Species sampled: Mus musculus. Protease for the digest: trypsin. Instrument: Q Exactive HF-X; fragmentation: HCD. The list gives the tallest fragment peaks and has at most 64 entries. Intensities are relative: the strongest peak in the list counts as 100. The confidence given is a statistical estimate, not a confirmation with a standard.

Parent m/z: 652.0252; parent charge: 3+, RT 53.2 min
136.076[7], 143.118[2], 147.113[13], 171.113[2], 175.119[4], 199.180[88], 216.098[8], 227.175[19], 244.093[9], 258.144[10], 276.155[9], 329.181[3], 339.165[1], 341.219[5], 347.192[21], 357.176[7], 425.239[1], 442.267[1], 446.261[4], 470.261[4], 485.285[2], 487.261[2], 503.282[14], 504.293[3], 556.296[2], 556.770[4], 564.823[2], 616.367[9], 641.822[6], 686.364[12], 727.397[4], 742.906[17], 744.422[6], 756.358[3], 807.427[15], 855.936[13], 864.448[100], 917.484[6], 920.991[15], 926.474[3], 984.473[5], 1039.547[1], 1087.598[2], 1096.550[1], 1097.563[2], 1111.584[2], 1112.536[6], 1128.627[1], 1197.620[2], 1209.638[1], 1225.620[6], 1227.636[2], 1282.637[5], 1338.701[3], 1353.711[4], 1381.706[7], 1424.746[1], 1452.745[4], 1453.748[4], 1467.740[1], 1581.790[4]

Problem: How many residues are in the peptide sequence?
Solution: It has 17 residues.

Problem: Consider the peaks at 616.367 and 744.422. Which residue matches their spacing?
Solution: Here the gap is 128.055, a match for glutamine (Q) with its residue mass of 128.059.

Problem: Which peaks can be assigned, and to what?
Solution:
147.113  y1 +K
276.155  y2 +E
347.192  y3 +A
446.261  y4 +V
503.282  y5 +G
616.367  y6 +L
744.422  y7 +Q
1128.627  y10 +REV
564.823  y10²⁺
686.364  y12²⁺ +NE
742.906  y13²⁺ +L
807.427  y14²⁺ +E
864.448  y15²⁺ +N
920.991  y16²⁺ +I
227.175  b2 +LI
341.219  b3 +N
470.261  b4 +E
1338.701  b11
258.144  y2-H2O
329.181  y3-H2O
727.397  y7-NH3
1353.711  y12-H2O
855.936  y15-NH3²⁺
199.180  a2
442.267  a4
143.118  LG-CO internal
171.113  LG internal
216.098  NE-CO internal
244.093  NE internal
339.165  INE-H2O internal
357.176  INE internal

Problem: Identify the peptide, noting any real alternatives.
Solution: LINELNEREVQLGVAEK
Reliability: high
Alternatives: n/a

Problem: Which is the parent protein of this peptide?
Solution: RNA-binding motif protein, X-linked 2 (Rbmx2, Q8R0F5), residues 9 to 25; number of other genes with the same peptide: 1.